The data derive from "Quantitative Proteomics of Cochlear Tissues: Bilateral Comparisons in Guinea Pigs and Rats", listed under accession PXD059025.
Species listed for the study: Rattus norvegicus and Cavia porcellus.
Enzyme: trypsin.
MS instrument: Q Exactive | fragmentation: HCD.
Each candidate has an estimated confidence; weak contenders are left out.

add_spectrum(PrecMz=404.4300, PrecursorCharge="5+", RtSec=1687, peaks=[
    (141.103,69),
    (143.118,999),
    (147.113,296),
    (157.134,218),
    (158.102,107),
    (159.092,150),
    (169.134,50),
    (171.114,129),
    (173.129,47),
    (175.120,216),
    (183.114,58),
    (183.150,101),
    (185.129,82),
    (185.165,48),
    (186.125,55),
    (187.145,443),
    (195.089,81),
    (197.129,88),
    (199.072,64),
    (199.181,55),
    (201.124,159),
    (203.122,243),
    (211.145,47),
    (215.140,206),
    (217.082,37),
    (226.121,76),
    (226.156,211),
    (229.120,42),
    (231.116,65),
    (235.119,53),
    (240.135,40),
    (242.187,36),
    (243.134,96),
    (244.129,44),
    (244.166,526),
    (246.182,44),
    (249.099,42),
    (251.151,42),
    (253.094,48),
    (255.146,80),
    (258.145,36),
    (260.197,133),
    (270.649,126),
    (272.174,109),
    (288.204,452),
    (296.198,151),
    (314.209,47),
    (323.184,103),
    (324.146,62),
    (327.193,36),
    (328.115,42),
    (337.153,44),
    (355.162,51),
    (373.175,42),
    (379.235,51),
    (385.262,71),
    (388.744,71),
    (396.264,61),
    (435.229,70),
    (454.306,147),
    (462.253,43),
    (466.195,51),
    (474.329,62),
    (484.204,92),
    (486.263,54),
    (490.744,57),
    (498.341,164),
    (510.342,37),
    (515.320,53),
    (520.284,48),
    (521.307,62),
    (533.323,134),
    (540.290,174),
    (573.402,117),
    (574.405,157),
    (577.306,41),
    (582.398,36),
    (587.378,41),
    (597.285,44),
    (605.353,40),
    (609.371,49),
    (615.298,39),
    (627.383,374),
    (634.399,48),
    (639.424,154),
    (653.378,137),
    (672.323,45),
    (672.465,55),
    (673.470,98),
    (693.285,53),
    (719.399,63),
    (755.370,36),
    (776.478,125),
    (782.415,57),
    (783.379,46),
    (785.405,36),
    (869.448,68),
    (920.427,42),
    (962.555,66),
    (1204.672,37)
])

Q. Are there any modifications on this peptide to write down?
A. No, none.

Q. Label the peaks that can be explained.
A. y1 +K at 147.113; y2 +P at 244.166; y4 +PL at 454.306; y5 +K at 582.398; y6 +G at 639.424; y7 +H at 776.478; y7++ at 388.744; y8 +W at 962.555; y10 +EL at 1204.672; b2 +GI at 171.114; y2-H2O at 226.156; a2 at 143.118; HGK internal at 323.184; EDK-H2O internal at 355.162; EDK internal at 373.175; GKPL internal at 396.264; immonium W at 159.092

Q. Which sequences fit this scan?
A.
#1 GITGIEDKELWHGKPLPK (confidence 99%)

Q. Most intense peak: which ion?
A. m/z 143.118 corresponds to a2, i.e. the first 2 residues (GI), charge 1+, minus CO.